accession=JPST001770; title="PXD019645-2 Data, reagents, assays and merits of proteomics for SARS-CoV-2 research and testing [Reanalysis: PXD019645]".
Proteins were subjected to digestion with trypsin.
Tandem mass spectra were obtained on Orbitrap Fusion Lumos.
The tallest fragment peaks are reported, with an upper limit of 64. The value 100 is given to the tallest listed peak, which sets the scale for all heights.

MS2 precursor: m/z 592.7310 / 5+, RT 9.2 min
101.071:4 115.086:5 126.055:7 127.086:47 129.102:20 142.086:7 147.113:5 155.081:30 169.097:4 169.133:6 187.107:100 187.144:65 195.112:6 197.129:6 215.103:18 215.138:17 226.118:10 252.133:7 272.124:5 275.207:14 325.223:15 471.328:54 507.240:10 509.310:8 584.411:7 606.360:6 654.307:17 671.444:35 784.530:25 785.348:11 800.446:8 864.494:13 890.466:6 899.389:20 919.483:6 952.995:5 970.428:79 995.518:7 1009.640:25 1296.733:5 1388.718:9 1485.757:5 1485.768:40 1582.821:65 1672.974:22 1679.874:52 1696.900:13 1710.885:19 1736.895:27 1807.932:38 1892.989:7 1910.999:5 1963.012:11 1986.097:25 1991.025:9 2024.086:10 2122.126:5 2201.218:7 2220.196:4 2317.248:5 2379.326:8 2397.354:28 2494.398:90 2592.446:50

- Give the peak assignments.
    101.071 immonium Q
  129.102 y1-18
  147.113 y1
  187.107 a2
  215.103 b2
  252.133 int. GPP
  272.124 b3
  275.207 y2
  325.223 int. PVK
  471.328 y4
  509.310 int. PPVSK
  584.411 y5
  606.360 int. PPPVSK
  671.444 y6
  784.530 y7
  864.494 y24^3
  1009.640 y9
  1672.974 y15
  1986.097 y18
  2201.218 y20
  2379.326 y22-18
  2397.354 y22
  2494.398 y23

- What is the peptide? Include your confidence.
  - DVGPPPPVSKPSEPRPSPEPQISIPVKK | confident